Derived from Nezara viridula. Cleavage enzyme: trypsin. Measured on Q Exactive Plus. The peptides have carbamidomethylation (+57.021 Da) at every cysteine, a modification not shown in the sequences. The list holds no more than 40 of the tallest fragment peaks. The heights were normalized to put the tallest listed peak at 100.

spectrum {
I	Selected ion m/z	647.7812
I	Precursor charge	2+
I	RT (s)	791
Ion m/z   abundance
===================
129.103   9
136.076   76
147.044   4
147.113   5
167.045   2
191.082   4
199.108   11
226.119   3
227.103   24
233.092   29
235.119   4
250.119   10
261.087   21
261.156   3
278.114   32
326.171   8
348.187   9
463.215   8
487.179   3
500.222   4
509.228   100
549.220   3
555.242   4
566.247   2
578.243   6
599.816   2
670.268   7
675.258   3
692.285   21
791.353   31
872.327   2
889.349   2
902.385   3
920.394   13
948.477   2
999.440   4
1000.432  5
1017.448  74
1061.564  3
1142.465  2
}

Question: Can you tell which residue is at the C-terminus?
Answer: Lysine (K)

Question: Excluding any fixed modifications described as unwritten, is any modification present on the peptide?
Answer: No modification to report.

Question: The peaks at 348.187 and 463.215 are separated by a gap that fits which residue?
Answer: The gap is 115.028, which matches aspartate (D), residue mass 115.027.

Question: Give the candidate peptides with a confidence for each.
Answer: YNPEVNDDSNK (confidence 99%)

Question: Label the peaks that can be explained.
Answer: 509.228 y9++, 136.076 imm Y, 1017.448 y9, 278.114 b2, 791.353 y7, 227.103 int. PE, 692.285 y6, 261.087 b2-NH3, 920.394 y8, 199.108 int. PE-CO, 250.119 a2, 129.103 y1-H2O, 348.187 y3, 463.215 y4, 326.171 int. PEV, 670.268 int. PEVNDD, 578.243 y5, 147.113 y1, 555.242 int. PEVND, 500.222 y9-H2O++, 999.440 y9-H2O, 487.179 b4-NH3, 902.385 y8-H2O, 261.156 y2, 675.258 y6-NH3, 566.247 y10++